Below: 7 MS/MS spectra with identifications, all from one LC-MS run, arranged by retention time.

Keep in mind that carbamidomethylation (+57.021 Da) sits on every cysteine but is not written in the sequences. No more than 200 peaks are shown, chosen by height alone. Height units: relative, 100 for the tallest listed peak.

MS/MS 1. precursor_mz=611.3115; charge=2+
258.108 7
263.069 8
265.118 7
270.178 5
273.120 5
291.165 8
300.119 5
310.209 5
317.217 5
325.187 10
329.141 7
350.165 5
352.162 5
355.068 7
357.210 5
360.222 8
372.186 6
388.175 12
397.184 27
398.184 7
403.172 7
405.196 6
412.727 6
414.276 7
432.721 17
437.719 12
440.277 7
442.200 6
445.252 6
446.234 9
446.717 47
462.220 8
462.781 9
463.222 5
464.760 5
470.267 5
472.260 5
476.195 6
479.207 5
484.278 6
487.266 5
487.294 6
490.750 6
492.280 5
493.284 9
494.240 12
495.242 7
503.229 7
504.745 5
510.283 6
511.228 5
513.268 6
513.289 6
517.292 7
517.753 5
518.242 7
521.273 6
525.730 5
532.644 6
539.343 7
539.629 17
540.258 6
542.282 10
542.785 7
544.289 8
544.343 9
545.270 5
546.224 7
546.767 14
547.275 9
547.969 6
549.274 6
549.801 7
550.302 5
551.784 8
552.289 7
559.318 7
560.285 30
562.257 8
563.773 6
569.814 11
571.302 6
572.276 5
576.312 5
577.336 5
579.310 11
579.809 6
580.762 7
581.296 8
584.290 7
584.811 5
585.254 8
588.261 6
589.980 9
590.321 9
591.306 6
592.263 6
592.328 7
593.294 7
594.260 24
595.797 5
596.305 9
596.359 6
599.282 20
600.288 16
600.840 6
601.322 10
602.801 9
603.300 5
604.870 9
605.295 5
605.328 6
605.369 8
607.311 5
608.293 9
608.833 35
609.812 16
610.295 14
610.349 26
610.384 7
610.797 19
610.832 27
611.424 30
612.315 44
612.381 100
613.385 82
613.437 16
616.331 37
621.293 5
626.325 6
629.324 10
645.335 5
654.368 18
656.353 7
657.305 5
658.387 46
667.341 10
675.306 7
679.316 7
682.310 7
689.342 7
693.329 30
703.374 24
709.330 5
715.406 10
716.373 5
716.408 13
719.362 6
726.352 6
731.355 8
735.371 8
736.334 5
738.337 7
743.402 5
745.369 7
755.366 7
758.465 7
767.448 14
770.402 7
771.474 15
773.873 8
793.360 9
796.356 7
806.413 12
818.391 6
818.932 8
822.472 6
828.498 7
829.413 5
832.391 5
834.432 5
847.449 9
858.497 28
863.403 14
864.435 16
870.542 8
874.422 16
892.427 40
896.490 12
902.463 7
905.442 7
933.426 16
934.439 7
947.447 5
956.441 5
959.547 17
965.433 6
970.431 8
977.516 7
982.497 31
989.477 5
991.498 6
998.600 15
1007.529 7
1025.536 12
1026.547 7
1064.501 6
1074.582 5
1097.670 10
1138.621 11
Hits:
1. M[Oxidation]DTTVNALAAAK - probable, 90%
Peak annotations: 263.069 is b2, 300.119 is b3-64, 360.222 is y4, 544.343 is y6, 546.224 is b5-18, 579.310 is p-64^2, 579.809 is p-64^2 isotope, 602.801 is p-17^2, 603.300 is p-17^2 isotope, 658.387 is y7, 858.497 is y9, 933.426 is b9, 959.547 is y10, 1074.582 is y11

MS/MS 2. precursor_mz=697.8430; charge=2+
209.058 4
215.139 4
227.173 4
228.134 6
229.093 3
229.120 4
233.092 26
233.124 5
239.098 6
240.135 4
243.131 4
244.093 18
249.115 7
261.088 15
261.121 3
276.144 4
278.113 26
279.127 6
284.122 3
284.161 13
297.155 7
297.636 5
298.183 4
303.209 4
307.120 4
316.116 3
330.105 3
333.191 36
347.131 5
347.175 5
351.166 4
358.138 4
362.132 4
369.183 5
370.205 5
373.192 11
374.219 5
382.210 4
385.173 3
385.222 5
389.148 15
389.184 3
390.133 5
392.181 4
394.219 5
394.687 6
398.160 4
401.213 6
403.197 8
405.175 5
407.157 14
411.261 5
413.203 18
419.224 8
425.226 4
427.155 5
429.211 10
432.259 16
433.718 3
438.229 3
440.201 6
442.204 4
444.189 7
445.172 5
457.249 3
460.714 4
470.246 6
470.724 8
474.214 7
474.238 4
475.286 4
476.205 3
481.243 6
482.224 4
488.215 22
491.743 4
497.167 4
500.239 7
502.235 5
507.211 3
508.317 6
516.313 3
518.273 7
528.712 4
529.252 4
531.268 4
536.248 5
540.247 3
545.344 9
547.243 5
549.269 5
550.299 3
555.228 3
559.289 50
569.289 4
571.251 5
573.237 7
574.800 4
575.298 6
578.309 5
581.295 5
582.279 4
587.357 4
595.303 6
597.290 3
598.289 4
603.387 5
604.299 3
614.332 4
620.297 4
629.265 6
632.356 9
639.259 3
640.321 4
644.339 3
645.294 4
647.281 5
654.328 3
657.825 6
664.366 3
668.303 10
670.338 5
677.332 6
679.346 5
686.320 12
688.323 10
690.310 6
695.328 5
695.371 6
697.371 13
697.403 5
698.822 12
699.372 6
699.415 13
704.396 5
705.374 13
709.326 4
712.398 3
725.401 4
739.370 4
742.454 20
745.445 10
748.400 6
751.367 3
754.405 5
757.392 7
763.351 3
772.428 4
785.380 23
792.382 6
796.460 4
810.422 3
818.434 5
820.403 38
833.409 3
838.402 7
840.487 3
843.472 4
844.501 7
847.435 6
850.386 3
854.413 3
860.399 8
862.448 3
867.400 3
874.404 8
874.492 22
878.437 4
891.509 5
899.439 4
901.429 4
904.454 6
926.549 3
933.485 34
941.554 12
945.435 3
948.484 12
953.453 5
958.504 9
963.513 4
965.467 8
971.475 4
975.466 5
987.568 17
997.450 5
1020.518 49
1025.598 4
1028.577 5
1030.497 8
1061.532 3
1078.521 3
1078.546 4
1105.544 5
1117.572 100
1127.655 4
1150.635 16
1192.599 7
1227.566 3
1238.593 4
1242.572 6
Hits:
1. YNPSIDCLVWK - secure, 99%
Peak annotations: 261.088 is b2-17, 278.113 is b2, 333.191 is y2, 347.175 is a3, 358.138 is b3-17, 373.192 is int CLV, 389.148 is int IDC, 413.203 is int PSID, 432.259 is y3, 444.189 is b4-18, 445.172 is b4-17, 488.215 is int DCLV, 502.235 is int IDCL, 545.344 is y4, 559.289 is y9^2, 573.237 is int PSIDC, 686.320 is int PSIDCL, 690.310 is b6, 705.374 is y5, 820.403 is y6, 933.485 is y7, 1020.518 is y8, 1117.572 is y9

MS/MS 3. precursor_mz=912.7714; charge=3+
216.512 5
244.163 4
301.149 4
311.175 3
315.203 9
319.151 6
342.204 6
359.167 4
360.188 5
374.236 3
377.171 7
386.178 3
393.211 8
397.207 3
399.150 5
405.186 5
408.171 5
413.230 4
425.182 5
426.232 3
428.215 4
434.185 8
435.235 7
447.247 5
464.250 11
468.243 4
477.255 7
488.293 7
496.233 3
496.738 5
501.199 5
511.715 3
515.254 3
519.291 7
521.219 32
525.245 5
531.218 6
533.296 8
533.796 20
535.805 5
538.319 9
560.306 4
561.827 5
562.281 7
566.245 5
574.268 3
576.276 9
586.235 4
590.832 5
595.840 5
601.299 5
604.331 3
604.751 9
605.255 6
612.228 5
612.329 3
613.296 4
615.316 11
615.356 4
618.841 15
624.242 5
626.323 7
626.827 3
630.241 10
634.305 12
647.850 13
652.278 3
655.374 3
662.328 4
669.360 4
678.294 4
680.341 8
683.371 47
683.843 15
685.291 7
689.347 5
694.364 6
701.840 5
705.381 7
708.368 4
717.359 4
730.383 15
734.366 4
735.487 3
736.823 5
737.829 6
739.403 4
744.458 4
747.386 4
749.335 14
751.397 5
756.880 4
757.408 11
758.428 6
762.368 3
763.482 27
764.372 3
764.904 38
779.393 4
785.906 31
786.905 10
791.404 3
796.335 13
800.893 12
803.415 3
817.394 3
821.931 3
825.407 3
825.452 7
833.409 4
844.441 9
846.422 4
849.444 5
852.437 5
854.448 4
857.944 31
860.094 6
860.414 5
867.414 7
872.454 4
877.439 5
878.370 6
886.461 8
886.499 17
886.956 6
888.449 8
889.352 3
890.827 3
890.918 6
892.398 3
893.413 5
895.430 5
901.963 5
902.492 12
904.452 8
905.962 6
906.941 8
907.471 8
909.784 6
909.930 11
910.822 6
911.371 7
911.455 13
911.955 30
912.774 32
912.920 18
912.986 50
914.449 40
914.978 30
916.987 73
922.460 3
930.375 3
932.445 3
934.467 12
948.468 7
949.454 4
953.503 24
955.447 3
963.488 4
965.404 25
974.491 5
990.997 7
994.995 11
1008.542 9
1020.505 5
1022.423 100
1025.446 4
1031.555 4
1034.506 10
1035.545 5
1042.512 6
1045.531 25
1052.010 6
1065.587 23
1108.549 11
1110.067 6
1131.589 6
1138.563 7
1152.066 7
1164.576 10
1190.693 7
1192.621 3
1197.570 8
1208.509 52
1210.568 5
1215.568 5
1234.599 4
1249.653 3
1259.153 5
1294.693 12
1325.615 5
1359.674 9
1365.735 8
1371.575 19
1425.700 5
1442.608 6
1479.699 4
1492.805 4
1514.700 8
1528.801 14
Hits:
1. ISDRPTSPVILDAYWGSEDISGDDK - secure, 99%
Peak annotations: 342.204 is int ILD, 359.167 is int SDR, 377.171 is y3, 434.185 is y4, 468.243 is b9-18^2, 477.255 is b9^2, 511.715 is y10^2, 521.219 is y5, 533.796 is b10^2, 604.751 is y11^2, 605.255 is y11^2 isotope, 634.305 is y6, 647.850 is b12^2, 683.371 is b13^2, 749.335 is y7, 764.904 is b14^2, 849.444 is b15-17^2, 854.448 is b8, 857.944 is b15^2, 877.439 is b16-18^2, 878.370 is y8, 886.461 is b16^2, 886.956 is b16^2 isotope, 892.398 is y16^2, 912.774 is p^3, 953.503 is b9, 965.404 is y9, 1022.423 is y10, 1052.010 is b19^2, 1108.549 is b20^2, 1152.066 is b21^2, 1208.509 is y11, 1294.693 is b12, 1365.735 is b13, 1371.575 is y12, 1442.608 is y13, 1528.801 is b14

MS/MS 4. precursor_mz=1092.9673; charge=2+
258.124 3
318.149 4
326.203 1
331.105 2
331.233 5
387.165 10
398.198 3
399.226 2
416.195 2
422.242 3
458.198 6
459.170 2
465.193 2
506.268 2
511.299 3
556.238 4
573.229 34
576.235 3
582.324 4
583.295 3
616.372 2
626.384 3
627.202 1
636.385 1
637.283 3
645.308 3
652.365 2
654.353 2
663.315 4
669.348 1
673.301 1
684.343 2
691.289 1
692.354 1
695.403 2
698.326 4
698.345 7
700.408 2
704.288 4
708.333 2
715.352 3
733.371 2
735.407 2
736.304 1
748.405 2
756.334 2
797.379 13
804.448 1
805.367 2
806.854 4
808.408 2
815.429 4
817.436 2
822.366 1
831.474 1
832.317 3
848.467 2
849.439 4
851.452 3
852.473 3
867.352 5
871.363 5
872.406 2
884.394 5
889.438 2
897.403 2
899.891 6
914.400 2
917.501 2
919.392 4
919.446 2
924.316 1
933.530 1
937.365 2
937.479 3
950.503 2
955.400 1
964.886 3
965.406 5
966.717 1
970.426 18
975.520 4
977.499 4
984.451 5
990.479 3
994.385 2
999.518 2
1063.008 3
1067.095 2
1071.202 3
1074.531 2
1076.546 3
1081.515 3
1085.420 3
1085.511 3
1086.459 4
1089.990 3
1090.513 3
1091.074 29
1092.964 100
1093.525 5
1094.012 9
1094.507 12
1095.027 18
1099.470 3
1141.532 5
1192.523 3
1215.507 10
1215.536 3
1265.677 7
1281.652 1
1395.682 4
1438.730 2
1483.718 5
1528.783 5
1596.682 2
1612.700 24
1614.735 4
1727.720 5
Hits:
1. AWEADPNSVDESWDNFFR - secure, 98%
Peak annotations: 258.124 is b2, 387.165 is b3, 458.198 is b4, 573.229 is b5, 583.295 is y4, 698.326 is y5, 806.854 is y13^2, 871.363 is b8, 884.394 is y6, 899.891 is y15^2, 955.400 is y16-18^2, 970.426 is b9, 1092.964 is p^2, 1215.507 is y9, 1612.700 is y13, 1727.720 is y14

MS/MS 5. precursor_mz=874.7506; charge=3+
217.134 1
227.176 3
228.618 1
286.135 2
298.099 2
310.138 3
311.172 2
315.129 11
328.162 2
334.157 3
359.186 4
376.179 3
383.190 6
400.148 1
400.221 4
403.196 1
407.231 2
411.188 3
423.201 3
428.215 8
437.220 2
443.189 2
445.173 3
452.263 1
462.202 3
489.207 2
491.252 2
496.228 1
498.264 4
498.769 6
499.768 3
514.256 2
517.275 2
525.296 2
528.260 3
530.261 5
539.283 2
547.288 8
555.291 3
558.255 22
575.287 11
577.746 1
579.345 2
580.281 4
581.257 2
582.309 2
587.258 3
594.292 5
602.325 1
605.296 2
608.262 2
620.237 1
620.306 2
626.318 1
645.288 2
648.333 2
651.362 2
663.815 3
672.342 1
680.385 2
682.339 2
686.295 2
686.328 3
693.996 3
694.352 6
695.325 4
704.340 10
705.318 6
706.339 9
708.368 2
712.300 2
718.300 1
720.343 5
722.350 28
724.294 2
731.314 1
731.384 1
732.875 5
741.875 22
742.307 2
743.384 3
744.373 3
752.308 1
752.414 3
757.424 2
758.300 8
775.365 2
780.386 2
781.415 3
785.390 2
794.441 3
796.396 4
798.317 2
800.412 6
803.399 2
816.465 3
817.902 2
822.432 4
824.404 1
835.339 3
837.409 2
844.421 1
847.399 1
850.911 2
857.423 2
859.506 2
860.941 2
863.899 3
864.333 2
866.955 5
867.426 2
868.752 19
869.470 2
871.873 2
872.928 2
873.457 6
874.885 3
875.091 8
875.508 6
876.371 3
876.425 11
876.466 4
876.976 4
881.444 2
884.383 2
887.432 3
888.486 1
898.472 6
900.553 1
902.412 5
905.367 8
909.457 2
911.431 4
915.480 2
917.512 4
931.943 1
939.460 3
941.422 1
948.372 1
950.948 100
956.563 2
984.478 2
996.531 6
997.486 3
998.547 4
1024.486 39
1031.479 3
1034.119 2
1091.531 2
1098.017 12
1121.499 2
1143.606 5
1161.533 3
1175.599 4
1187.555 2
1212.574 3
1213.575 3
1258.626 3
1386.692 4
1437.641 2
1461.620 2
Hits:
1. QADLFFPPDFADDFPVAMQVSHK - probable, 90%
Peak annotations: 298.099 is b3-17, 310.138 is int PPD, 315.129 is b3, 400.221 is a4, 411.188 is b4-17, 428.215 is b4, 452.263 is y4-18, 498.769 is y9^2, 547.288 is a5, 558.255 is b5-17, 575.287 is b5, 694.352 is a6, 704.340 is b6-18, 705.318 is b6-17, 722.350 is b6, 796.396 is y14^2, 800.412 is y7, 868.752 is p-18^3, 902.412 is y16^2, 950.948 is y17^2, 996.531 is y9, 1024.486 is y18^2, 1031.479 is b9, 1098.017 is y19^2, 1143.606 is y10, 1161.533 is b10-17, 1258.626 is y11, 1461.620 is b13-18

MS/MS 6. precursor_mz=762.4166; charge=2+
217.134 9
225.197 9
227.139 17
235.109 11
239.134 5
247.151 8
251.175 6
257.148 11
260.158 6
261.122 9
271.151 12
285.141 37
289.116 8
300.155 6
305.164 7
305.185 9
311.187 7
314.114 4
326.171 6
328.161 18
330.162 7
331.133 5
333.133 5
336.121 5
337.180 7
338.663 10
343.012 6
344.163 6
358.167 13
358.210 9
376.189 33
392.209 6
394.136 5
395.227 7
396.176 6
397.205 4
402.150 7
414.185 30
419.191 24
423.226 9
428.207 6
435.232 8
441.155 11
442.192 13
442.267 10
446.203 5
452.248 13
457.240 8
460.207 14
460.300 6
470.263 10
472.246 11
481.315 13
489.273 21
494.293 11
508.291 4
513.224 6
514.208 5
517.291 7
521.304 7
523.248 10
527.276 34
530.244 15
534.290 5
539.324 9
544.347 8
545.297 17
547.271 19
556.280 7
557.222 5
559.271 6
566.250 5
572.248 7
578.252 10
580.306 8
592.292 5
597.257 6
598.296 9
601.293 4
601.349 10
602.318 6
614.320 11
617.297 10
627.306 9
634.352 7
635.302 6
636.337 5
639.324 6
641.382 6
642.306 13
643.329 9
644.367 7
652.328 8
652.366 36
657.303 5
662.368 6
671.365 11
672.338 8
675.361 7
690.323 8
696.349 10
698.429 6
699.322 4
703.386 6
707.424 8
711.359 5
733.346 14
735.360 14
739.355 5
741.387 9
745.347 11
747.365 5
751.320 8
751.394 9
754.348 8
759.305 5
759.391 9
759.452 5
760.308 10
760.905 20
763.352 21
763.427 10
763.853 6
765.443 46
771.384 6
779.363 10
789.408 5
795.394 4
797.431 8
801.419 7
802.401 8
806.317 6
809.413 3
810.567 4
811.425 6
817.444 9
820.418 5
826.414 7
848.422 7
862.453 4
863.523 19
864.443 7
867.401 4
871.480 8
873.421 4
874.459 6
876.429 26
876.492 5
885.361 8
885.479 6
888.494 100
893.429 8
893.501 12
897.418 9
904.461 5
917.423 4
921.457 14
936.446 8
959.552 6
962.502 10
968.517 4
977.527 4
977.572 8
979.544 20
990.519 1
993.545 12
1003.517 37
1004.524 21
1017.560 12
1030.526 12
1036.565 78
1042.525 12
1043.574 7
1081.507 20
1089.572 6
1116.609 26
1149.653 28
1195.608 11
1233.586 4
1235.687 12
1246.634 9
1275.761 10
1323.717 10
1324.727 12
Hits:
1. SLSSLGDVIFSLASK - secure, 99%
Peak annotations: 260.158 is a3, 305.185 is y3, 470.263 is b5-18, 527.276 is b6-18, 545.297 is b6, 634.352 is y6-18, 642.306 is b7-18, 652.366 is y6, 662.368 is y13^2, 741.387 is b8-18, 759.391 is b8, 765.443 is y7, 962.502 is y9-17, 979.544 is y9, 1036.565 is y10, 1149.653 is y11, 1323.717 is y13, 1324.727 is y13 isotope

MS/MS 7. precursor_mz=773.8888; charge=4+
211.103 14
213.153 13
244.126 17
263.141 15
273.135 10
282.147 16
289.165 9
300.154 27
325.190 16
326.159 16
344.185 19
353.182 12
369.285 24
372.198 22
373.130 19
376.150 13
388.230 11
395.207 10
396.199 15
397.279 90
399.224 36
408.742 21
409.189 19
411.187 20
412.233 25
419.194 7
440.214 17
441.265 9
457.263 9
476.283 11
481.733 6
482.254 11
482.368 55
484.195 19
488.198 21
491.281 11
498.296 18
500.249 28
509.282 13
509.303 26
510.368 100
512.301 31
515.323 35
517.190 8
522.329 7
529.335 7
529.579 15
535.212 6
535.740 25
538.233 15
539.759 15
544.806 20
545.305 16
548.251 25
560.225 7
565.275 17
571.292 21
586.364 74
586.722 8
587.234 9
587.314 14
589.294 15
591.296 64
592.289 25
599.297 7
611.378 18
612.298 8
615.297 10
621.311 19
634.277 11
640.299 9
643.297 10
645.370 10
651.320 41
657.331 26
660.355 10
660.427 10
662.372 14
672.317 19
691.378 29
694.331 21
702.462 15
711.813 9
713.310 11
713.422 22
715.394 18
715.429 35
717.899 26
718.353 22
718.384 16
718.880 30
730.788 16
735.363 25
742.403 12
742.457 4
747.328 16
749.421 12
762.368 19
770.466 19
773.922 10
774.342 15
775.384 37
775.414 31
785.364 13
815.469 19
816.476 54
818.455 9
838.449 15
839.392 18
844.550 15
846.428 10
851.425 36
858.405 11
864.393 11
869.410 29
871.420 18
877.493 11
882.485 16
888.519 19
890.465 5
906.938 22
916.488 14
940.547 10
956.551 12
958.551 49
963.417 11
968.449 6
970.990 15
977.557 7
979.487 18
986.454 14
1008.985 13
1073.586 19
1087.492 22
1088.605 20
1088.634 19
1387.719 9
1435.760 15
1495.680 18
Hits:
1. SHGMAPLYETLIASSVLDLDQSLLESM[Oxidation]R - probable, 90%
Peak annotations: 326.159 is y5^2, 409.189 is y3, 481.733 is y8-17^2, 484.195 is b5, 538.233 is y4, 587.314 is y5-64, 634.277 is y5-17, 651.320 is y5, 657.331 is b12^2, 694.331 is b7, 718.353 is y12^2, 839.392 is b8-18, 851.425 is y7, 979.487 is y8, 986.454 is b9, 1087.492 is b10

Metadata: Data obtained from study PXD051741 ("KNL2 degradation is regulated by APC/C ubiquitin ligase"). The material is from Arabidopsis thaliana. Conditions of this sample: extract: IgG bead affinity purification, in-gel tryptic digest. Proteins were digested with trypsin. For these measurements the instrument was maXis.